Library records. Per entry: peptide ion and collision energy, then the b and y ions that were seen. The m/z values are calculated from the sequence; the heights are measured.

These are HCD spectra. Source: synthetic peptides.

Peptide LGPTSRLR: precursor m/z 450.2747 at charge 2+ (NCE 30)
mz[171.113]=0.16 <b2>
mz[175.119]=0.41 <y1>
mz[266.172]=0.01 <y4^2>
mz[288.203]=0.08 <y2>
mz[365.222]=0.79 <y6^2>
mz[393.733]=1.00 <y7^2>
mz[531.336]=0.04 <y4>
mz[612.346]=0.13 <b6>
mz[632.384]=0.05 <y5>
mz[725.430]=0.10 <b7>
mz[729.437]=0.09 <y6>
mz[786.458]=0.13 <y7>

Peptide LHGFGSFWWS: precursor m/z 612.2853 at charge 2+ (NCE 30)
mz[106.050]=0.06 <y1>
mz[251.150]=0.13 <b2>
mz[292.129]=0.40 <y2>
mz[308.172]=0.07 <b3>
mz[455.240]=0.05 <b4>
mz[466.724]=0.05 <b8^2>
mz[478.208]=0.07 <y3>
mz[512.262]=0.05 <b5>
mz[559.764]=0.03 <b9^2>
mz[599.294]=0.08 <b6>
mz[746.362]=0.44 <b7>
mz[932.441]=1.00 <b8>

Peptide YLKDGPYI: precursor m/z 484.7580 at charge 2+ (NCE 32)
mz[132.102]=0.56 <y1>
mz[277.155]=0.11 <b2>
mz[295.165]=0.11 <y2>
mz[337.679]=0.06 <b6^2>
mz[392.218]=0.10 <y3>
mz[449.239]=0.05 <y4>
mz[520.277]=0.05 <b4>
mz[564.266]=0.05 <y5>
mz[577.298]=0.15 <b5>
mz[674.351]=0.18 <b6>
mz[692.361]=1.00 <y6>
mz[805.445]=0.41 <y7>
mz[837.414]=0.21 <b7>

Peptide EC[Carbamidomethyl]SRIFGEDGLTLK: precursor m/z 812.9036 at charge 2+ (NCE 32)
mz[147.113]=0.65 <y1>
mz[260.197]=0.46 <y2>
mz[290.081]=0.11 <b2>
mz[361.245]=0.32 <y3>
mz[531.350]=0.51 <y5>
mz[533.214]=0.17 <b4>
mz[646.377]=0.21 <y6>
mz[683.309]=0.10 <b12^2>
mz[748.382]=0.24 <y13^2>
mz[793.366]=0.22 <b6>
mz[832.441]=0.18 <y8>
mz[979.430]=0.49 <b8>
mz[1094.457]=1.00 <b9>
mz[1151.479]=0.37 <b10>
mz[1264.563]=0.26 <b11>
mz[1365.610]=0.40 <b12>
mz[1478.694]=0.17 <b13>

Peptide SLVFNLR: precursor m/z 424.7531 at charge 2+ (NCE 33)
mz[175.119]=0.36 <y1>
mz[201.123]=0.39 <b2>
mz[288.203]=0.04 <y2>
mz[402.246]=0.20 <y3>
mz[549.314]=0.81 <y4>
mz[648.383]=1.00 <y5>

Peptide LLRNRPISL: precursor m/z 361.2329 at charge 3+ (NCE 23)
mz[132.102]=0.11 <y1>
mz[219.134]=0.06 <y2>
mz[327.214]=0.02 <b5^2>
mz[375.740]=0.02 <b6^2>
mz[428.262]=0.03 <y7^2>
mz[432.282]=0.31 <b7^2>
mz[475.798]=1.00 <b8^2>
mz[484.804]=0.11 <y8^2>

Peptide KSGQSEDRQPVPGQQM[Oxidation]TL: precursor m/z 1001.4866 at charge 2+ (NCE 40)
mz[132.102]=0.14 <y1>
mz[216.134]=0.21 <b2>
mz[233.150]=0.54 <y2>
mz[273.156]=0.07 <b3>
mz[401.214]=0.07 <b4>
mz[508.244]=0.11 <y4>
mz[508.741]=0.25 <b9^2>
mz[557.268]=0.25 <b10^2>
mz[606.802]=0.39 <b11^2>
mz[617.289]=0.14 <b6>
mz[655.328]=0.07 <b12^2>
mz[683.839]=0.11 <b13^2>
mz[732.316]=0.39 <b7>
mz[747.868]=0.21 <b14^2>
mz[790.376]=0.86 <y7>
mz[811.898]=0.07 <b15^2>
mz[888.417]=0.86 <b8>
mz[1016.476]=0.36 <b9>
mz[1113.528]=0.25 <b10>
mz[1212.597]=1.00 <b11>
mz[1309.650]=0.04 <b12>
mz[1366.671]=0.14 <b13>
mz[1494.729]=0.07 <b14>